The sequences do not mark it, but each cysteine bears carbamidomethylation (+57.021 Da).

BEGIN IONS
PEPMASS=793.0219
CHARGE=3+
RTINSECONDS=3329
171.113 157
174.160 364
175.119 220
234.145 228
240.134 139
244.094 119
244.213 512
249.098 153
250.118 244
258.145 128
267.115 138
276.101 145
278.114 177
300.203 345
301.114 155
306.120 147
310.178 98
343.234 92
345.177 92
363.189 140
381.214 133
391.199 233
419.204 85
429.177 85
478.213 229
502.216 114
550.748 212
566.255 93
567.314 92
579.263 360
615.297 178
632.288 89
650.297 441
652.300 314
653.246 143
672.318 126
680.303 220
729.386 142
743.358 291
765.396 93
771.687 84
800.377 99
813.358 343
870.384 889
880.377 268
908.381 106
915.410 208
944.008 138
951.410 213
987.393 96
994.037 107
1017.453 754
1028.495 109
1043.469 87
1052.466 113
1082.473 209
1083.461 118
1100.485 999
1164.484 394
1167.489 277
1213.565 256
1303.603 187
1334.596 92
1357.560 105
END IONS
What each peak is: 234.145 (y2 +SK) | 363.189 (y3 +E) | 478.213 (y4 +D) | 579.263 (y5 +T) | 650.297 (y6 +A) | 813.358 (y7 +Y) | 870.384 (y8 +G) | 1017.453 (y9 +F) | 1164.484 (y10 +M(+15.99)) | 1334.596 (y12 +GI) | 258.145 (b2 +KE) | 502.216 (b4 +ED) | 615.297 (b5 +I) | 672.318 (b6 +G) | 743.358 (b7 +A) | 800.377 (b8 +G) | 915.410 (b9 +D) | 1043.469 (b10 +Q) | 1100.485 (b11 +G) | 550.748 (b11++) | 1213.565 (b12 +I) | 345.177 (y3-H2O) | 632.288 (y6-H2O) | 240.134 (b2-H2O) | 1082.473 (b11-H2O) | 1083.461 (b11-NH3) | 771.687 (parent-CH4SO+++) | 171.113 (internal IG) | 244.094 (internal DQ) | 301.114 (internal GDQ)
Proposed sequence: KEEDIGAGDQGIM(+15.99)FGYATDESK
Estimated confidence: confident, 99%
Not ruled out: none
Modified residues: oxidation on M13
Calculated mass: 2376.0427 Da
Mass error: +0.5 ppm
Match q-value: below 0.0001
Measured neutral mass: 2376.044 Da
Residues the ladder does not order: K1-E2, E3-D4, S21-K22

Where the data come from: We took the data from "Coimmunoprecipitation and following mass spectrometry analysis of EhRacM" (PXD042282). Source species: Entamoeba histolytica HM-1:IMSS. The sample: strain: HM-1:IMSS; material: trophozoites; genotype: HA-EhRacM overexpression; treatment: DSP crosslinking; medium: BIS medium; extract: anti-HA co-immunoprecipitation eluate. Cleavage enzyme: trypsin. MS instrument: Orbitrap Fusion Lumos.